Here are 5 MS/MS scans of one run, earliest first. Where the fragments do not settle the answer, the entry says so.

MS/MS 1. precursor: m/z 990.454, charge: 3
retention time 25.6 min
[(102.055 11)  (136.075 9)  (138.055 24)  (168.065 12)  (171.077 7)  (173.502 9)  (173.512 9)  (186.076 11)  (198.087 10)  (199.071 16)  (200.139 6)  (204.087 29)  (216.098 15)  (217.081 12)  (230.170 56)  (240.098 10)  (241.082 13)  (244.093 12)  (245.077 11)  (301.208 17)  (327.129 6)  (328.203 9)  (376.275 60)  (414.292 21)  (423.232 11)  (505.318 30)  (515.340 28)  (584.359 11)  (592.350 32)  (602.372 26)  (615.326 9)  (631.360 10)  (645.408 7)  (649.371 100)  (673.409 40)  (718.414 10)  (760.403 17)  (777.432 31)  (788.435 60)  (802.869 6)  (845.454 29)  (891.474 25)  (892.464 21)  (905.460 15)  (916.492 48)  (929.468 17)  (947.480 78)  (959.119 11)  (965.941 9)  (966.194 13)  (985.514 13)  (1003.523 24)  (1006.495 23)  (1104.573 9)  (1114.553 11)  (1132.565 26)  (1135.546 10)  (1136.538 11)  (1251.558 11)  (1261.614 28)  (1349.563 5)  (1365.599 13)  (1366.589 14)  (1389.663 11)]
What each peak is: y1 (376.275); y2 (505.318); y3 (592.350); y4 (649.371); y5 (777.432); y6 (891.474); y7 (1006.495); y8 (1135.546); y10 (1365.599); b1 (301.208); b2 (414.292); b3 (515.340); b4 (602.372); b5 (673.409); b6 (788.435); b7 (845.454); b8 (916.492); b9 (1003.523); b10 (1132.565); b11 (1261.614); b12 (1389.663); y4-H2O (631.360); y5-NH3 (760.403); b4-H2O (584.359); b9-H2O (985.514); b10-H2O (1114.553); a5 (645.408); a10 (1104.573); QS-H2O internal (198.087); SE-H2O internal (199.071); QS internal (216.098); SE internal (217.081); QN(deam) internal (244.093); DE internal (245.077); imm E (102.055); tag ion (230.170)
Best hit: (tmt)-ALTSADGASEEQSQN(deam)DEDNQGSEK(tmt) (prob. 70%); or (tmt)-ALTSADGASEEQSQNDEDN(deam)QGSEK(tmt) (prob. 5%)
The doubt is over which residue is modified.

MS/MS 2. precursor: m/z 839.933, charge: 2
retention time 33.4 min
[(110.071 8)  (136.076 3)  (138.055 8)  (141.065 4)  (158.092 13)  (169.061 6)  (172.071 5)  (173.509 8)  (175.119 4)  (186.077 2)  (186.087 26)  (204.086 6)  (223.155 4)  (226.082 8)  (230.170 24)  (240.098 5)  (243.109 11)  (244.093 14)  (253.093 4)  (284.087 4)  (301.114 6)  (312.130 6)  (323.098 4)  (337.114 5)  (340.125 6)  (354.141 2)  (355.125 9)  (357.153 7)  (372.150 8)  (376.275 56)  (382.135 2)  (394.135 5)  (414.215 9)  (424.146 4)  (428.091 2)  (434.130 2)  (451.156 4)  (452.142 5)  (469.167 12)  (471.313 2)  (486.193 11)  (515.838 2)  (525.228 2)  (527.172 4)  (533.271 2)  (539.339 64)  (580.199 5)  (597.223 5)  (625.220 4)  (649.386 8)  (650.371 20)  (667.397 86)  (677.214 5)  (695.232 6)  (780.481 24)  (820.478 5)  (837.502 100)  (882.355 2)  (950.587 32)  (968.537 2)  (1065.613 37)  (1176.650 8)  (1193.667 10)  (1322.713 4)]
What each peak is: y1 (376.275); y2 (539.339); y3 (667.397); y4 (780.481); y5 (837.502); y6 (950.587); y7 (1065.613); y8 (1193.667); y9 (1322.713); b2 (186.087); b3 (243.109); b4 (357.153); b5 (486.193); y3-H2O (649.386); y3-NH3 (650.371); y5-NH3 (820.478); y8-NH3 (1176.650); b2-NH3 (169.061); b3-NH3 (226.082); b4-NH3 (340.125); b5-NH3 (469.167); b6-NH3 (597.223); b9-NH3 (882.355); a2 (158.092); GN internal (172.071); NE internal (244.093); GNE internal (301.114); NEQ-H2O internal (354.141); NEQ internal (372.150); imm Y (136.076); tag ion (230.170)
Best hit: NAGNEQDLGIQYK(tmt) (prob. 99%)

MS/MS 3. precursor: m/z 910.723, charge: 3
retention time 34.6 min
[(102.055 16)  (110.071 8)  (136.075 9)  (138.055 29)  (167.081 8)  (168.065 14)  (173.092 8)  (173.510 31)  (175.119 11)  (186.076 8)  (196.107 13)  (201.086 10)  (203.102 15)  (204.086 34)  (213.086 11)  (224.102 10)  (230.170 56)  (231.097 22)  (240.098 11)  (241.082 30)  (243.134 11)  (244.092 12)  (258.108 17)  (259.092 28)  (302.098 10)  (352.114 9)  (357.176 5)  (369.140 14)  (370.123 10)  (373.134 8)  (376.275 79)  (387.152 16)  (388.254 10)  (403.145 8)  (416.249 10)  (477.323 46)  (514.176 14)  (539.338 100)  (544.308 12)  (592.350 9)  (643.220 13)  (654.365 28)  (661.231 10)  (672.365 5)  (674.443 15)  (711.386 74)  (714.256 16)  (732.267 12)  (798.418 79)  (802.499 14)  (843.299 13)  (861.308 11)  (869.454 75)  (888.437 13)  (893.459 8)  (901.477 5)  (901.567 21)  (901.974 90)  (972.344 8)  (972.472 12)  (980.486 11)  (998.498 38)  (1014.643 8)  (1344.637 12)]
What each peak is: y1 (376.275); y2 (539.338); y3 (654.365); y4 (711.386); y5 (798.418); y6 (869.454); y7 (998.498); b2 (231.097); b4 (403.145); b6 (661.231); b7 (732.267); b8 (861.308); y7-H2O (980.486); b2-H2O (213.086); b5-H2O (514.176); b6-H2O (643.220); b7-H2O (714.256); b8-H2O (843.299); b9-H2O (972.344); a2 (203.102); EA-CO internal (173.092); EA internal (201.086); EQ-H2O internal (240.098); EE-H2O internal (241.082); LE internal (243.134); EN internal (244.092); EQ internal (258.108); EE internal (259.092); EGD internal (302.098); ENL internal (357.176); EEQ-H2O internal (369.140); EEN internal (373.134); EEQ internal (387.152); imm E (102.055); imm Y (136.075); tag ion (230.170)
Best hit: TEGDEEAEEEQEENLEASGDYK(tmt) (prob. 99%)

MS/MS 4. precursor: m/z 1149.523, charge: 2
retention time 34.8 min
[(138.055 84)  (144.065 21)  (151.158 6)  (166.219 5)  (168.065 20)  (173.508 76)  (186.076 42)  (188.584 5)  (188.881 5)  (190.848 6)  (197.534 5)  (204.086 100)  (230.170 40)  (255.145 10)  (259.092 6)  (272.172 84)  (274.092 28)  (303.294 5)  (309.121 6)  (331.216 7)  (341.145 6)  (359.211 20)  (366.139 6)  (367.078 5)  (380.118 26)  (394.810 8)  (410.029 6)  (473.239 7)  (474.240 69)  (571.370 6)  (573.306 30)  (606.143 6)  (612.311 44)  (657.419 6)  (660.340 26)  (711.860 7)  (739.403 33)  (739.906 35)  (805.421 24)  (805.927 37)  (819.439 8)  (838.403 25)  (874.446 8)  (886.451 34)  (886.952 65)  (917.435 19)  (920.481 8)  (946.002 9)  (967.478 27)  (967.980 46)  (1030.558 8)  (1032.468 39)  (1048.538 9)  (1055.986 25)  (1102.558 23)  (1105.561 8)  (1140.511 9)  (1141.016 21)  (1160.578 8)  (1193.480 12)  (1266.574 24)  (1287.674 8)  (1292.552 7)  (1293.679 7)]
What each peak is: y2 (272.172); y6 (612.311); y8 (838.403); y10 (1048.538); y11 (1105.561); b1 (359.211); b2 (474.240); b3 (573.306); b4 (660.340); b7 (917.435); b8 (1032.468); y2-NH3 (255.145); a1 (331.216); parent-NH3++ (1140.511); PEGG internal (341.145); tag ion (230.170); parent-NH3++ isotope (1141.016)
Best hit: (tmt)-EDVSAGEDC(cam)GPLPEGGPEPR isolated at M+1 (prob. 90%)

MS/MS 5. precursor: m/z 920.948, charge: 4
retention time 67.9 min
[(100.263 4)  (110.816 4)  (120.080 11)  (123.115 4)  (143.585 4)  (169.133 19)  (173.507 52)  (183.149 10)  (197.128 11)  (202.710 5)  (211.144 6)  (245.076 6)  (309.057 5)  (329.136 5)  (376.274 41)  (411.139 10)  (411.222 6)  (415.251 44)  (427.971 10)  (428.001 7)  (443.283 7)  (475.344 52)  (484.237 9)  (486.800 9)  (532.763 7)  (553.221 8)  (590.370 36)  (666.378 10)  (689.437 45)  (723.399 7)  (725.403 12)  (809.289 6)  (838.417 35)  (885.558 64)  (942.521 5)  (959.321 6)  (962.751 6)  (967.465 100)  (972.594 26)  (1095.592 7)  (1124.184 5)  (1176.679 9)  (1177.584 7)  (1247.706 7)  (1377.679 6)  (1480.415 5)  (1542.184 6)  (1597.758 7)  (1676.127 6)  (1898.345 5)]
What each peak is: y1 (376.274); y2 (475.344); y3 (590.370); y4 (689.437); y6 (885.558); y6++ (443.283); y7 (972.594); y7++ (486.800); y9 (1176.679); y10 (1247.706); b2 (415.251); b5 (666.378); b6 (723.399); b7 (838.417); b8 (967.465); b12 (1377.679); PV-CO internal (169.133); PL-CO internal (183.149); PV internal (197.128); PL internal (211.144); DE internal (245.076); EPLA internal (411.222); PPGGDE internal (553.221); imm F (120.080)
Best hit: (tmt)-NAPPGGDEPLAETES(ph)ESEAELAGFSPVVDVK(tmt) isolated at M+1 (prob. 40%); or (tmt)-NAPPGGDEPLAETESES(ph)EAELAGFSPVVDVK(tmt) isolated at M+1 (prob. 40%); or (tmt)-NAPPGGDEPLAET(ph)ESESEAELAGFSPVVDVK(tmt) isolated at M+1 (prob. 15%)
The doubt is over which residue is modified.

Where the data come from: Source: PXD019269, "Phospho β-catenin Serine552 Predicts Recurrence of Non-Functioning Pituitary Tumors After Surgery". The sample was prepared from Homo sapiens. The sample: material: pituitary tumour tissue; clinical group: non-functioning pituitary tumour; extract: TiO2 phosphopeptide enrichment; tmt channels: non-invasive/non-recurrent (126), invasive (127, 129), recurrent (130); fraction: bRPLC fraction 8. Proteins were proteolysed with trypsin. Data were collected with HCD fragmentation on LTQ Orbitrap.